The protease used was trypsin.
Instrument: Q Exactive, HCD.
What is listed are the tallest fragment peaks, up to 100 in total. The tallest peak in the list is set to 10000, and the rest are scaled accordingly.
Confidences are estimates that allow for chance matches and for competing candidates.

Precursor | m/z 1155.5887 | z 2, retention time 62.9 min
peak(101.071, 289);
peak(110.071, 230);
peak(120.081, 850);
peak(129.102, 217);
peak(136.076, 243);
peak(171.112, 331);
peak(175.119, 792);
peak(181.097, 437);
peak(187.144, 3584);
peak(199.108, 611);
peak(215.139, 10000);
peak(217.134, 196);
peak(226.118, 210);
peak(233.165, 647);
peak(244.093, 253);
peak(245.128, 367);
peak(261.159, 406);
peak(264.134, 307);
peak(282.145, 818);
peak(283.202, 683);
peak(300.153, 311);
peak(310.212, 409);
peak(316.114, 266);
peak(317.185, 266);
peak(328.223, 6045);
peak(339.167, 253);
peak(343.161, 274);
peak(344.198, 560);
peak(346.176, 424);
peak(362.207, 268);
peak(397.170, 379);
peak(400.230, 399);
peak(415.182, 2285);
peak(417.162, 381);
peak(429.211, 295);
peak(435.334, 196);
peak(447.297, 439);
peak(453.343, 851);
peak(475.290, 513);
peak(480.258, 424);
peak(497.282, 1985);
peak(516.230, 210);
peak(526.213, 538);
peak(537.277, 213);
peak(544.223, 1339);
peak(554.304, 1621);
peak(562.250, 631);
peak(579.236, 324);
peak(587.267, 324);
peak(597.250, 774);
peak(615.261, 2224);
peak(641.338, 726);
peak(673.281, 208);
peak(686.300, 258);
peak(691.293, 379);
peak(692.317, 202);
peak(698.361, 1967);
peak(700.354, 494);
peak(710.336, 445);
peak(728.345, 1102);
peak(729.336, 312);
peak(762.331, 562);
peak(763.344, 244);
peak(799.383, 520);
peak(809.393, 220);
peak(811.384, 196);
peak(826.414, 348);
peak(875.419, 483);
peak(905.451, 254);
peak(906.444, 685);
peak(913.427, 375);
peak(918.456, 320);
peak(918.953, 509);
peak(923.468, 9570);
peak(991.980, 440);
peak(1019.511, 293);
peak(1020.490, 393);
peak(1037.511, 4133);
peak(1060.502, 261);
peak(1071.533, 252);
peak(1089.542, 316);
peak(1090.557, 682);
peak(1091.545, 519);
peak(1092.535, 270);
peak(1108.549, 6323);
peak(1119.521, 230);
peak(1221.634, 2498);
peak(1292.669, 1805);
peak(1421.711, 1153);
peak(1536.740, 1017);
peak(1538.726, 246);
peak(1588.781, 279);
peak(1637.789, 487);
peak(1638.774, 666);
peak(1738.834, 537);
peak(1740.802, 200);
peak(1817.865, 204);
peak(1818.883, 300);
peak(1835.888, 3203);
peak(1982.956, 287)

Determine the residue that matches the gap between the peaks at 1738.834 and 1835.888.
The match is proline (P): gap 97.054, residue mass 97.053.

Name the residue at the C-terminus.
Arginine (R).

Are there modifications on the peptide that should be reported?
No.

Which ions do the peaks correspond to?
ion	m/z
y(1) +R	175.119
y(3) +PQ	400.230
y(4) +P	497.282
y(5) +G	554.304
y(6) +S	641.338
y(7) +G	698.361
y(8) +Q	826.414
y(9) +P	923.468
y(10) +N	1037.511
y(11) +A	1108.549
y(12) +I	1221.634
y(13) +A	1292.669
y(14) +E	1421.711
y(15) +D	1536.740
y(16) +T	1637.789
y(17) +T	1738.834
y(18) +P	1835.888
y(19) +F	1982.956
y(19)^2	991.980
b(2) +TL	215.139
b(3) +I	328.223
b(4) +F	475.290
b(10)	1089.542
y(4)-NH3	480.258
y(5)-NH3	537.277
y(8)-NH3	809.393
y(9)-H2O	905.451
y(9)-NH3	906.444
y(10)-NH3	1020.490
y(18)-H2O	1817.865
b(3)-H2O	310.212
b(10)-H2O	1071.533
a(2)	187.144
a(4)	447.297
int. PT-CO	171.112
int. PT-H2O	181.097
int. PT	199.108
int. FP-CO	217.134
int. PQ	226.118
int. IF-CO	233.165
int. FP	245.128
int. IF	261.159
int. PTT-H2O	282.145
int. PTT	300.153
int. DEA	316.114
int. SGPP	339.167
int. FPT	346.176
int. PTTD	415.182
int. TDEA	417.162
int. PTTDE	544.223
int. PTTDEA	615.261
immonium Q	101.071
immonium F	120.081
y(18)-H2O 13C	1818.883

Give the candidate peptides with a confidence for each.
TLIFPTTDEAIANPQGSGPPQR
Probability correct: 99%

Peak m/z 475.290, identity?
The peak at m/z 475.290 belongs to b(4), i.e. the first 4 residues (TLIF), charge 1+.